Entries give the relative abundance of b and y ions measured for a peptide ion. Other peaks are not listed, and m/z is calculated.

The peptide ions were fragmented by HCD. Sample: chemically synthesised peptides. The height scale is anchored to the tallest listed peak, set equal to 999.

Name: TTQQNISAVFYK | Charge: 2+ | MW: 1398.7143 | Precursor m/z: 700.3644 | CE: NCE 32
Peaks
147.113 ; intensité 280 = y1
203.103 ; intensité 230 = b2
310.176 ; intensité 500 = y2
331.161 ; intensité 50 = b3
457.245 ; intensité 699 = y3
459.220 ; intensité 70 = b4
535.287 ; intensité 10 = y9++
556.313 ; intensité 250 = y4
573.263 ; intensité 70 = b5
599.317 ; intensité 30 = y10++
627.350 ; intensité 240 = y5
649.841 ; intensité 10 = y11++
686.347 ; intensité 50 = b6
714.382 ; intensité 999 = y6
827.466 ; intensité 300 = y7
844.416 ; intensité 20 = b8
941.509 ; intensité 519 = y8
943.484 ; intensité 20 = b9
1069.568 ; intensité 390 = y9
1197.626 ; intensité 130 = y10

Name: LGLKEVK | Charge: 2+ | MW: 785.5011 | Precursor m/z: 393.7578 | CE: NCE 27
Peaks
147.113 ; intensité 260 = y1
171.113 ; intensité 150 = b2
246.181 ; intensité 420 = y2
284.197 ; intensité 30 = b3
308.705 ; intensité 120 = y5++
337.216 ; intensité 460 = y6++
375.224 ; intensité 100 = y3
412.292 ; intensité 70 = b4
503.319 ; intensité 250 = y4
541.334 ; intensité 320 = b5
616.403 ; intensité 240 = y5
640.403 ; intensité 150 = b6
673.424 ; intensité 999 = y6

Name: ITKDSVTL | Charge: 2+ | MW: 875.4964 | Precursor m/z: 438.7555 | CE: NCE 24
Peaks
132.102 ; intensité 709 = y1
215.139 ; intensité 290 = b2
233.150 ; intensité 839 = y2
322.684 ; intensité 30 = b6++
373.208 ; intensité 310 = b7++
458.261 ; intensité 60 = b4
545.293 ; intensité 40 = b5
644.361 ; intensité 639 = b6
662.372 ; intensité 649 = y6
745.409 ; intensité 649 = b7
763.420 ; intensité 999 = y7

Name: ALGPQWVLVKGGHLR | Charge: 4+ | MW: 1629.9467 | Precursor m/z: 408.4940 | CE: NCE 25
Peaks
175.119 ; intensité 30 = y1
185.128 ; intensité 310 = b2
242.150 ; intensité 50 = b3
270.156 ; intensité 40 = y5++
288.203 ; intensité 20 = y2
293.856 ; intensité 40 = y8+++
326.878 ; intensité 40 = y9+++
334.204 ; intensité 220 = y6++
383.738 ; intensité 160 = y7++
388.905 ; intensité 30 = y10+++
431.591 ; intensité 50 = y11+++
440.280 ; intensité 450 = y8++
463.942 ; intensité 549 = y12+++
467.261 ; intensité 40 = b5
482.283 ; intensité 20 = y4
482.949 ; intensité 999 = y13+++
489.814 ; intensité 270 = y9++
520.644 ; intensité 60 = y14+++
539.305 ; intensité 150 = y5
582.854 ; intensité 350 = y10++
646.883 ; intensité 210 = y11++
653.341 ; intensité 40 = b6
667.400 ; intensité 60 = y6
723.920 ; intensité 20 = y13++
766.468 ; intensité 20 = y7
879.552 ; intensité 20 = y8

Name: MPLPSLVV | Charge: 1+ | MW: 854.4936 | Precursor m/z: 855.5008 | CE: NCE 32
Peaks
217.155 ; intensité 90 = y2
229.101 ; intensité 220 = b2
330.239 ; intensité 50 = y3
342.185 ; intensité 999 = b3
417.271 ; intensité 30 = y4
439.237 ; intensité 110 = b4
514.324 ; intensité 889 = y5
526.269 ; intensité 160 = b5
627.408 ; intensité 60 = y6
639.353 ; intensité 260 = b6
724.460 ; intensité 70 = y7
738.422 ; intensité 160 = b7